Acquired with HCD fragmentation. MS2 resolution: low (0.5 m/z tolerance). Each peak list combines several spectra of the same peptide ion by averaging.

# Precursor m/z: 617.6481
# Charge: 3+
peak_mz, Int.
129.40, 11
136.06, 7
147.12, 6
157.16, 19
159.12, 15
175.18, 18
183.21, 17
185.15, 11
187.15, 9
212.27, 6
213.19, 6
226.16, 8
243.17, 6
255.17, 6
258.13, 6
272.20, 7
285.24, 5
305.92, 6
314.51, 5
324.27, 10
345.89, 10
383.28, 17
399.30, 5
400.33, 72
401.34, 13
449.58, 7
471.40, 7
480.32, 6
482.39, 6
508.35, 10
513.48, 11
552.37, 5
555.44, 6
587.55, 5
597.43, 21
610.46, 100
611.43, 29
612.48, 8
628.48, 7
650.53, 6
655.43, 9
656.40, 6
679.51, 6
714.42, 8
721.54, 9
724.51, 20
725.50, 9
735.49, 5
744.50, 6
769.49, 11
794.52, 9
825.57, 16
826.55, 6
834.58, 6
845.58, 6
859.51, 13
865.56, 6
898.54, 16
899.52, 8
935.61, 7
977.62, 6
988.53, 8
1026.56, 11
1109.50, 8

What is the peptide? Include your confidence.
{"ALWHFNEQTNPIPQR": 0.99}

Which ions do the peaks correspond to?
175.18 [y1] | 400.33 [y3] | 513.48 [y4] | 610.46 [y5] | 305.92 [y5++] | 724.51 [y6] | 825.57 [y7] | 185.15 [b2] | 508.35 [b4] | 655.43 [b5] | 769.49 [b6] | 898.54 [b7] | 1026.56 [b8] | 285.24 [y2-H2O] | 383.28 [y3-NH3] | 935.61 [y8-H2O] | 555.44 [b9-H2O++] | 480.32 [a4] | 157.16 [y1-H2O or a2] | 159.12 [W immonium] | 401.34 [y3 13C] | 611.43 [y5 13C] | 725.50 [y6 13C] | 826.55 [y7 13C] | 899.52 [b7 13C]

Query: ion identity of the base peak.
The ion at m/z 610.46 is y5, corresponding to the last 5 residues (PIPQR), charge 1+.